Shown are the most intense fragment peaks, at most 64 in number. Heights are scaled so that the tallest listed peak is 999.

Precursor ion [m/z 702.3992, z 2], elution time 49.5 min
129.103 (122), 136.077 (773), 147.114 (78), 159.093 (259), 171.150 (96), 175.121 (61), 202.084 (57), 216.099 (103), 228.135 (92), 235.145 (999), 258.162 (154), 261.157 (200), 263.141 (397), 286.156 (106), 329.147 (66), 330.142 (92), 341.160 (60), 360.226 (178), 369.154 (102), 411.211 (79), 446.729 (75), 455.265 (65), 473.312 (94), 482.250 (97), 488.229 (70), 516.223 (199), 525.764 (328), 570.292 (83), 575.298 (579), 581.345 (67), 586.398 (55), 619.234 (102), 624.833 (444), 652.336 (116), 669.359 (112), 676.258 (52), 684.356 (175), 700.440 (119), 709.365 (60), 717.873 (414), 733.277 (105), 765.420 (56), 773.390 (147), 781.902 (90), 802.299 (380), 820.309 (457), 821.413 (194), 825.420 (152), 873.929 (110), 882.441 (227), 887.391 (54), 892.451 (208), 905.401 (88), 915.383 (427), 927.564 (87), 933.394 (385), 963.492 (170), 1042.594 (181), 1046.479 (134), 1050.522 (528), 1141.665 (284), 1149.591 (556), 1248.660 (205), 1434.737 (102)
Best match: YVVDNLNLIVNK [very strong, 99%]
Calculated monoisotopic mass: 1402.7820 Da; Precursor error: +1.3 ppm; Intensity explained: 29%; Cleavages seen: 9 of 11; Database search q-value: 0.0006; Neutral mass: 1402.784 Da
Ions assigned: 129.10 [y1-H2O], 136.08 [Y immonium], 147.11 [y1], 235.15 [a2], 261.16 [y2], 263.14 [b2], 329.15 [int. VDN], 360.23 [y3], 455.27 [int. NLNL], 473.31 [y4], 586.40 [y5], 700.44 [y6], 927.56 [y8], 1042.59 [y9], 1141.67 [y10]

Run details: Digestion enzyme: trypsin. The spectra come from Orbitrap Exploris 480, and fragmentation was by HCD.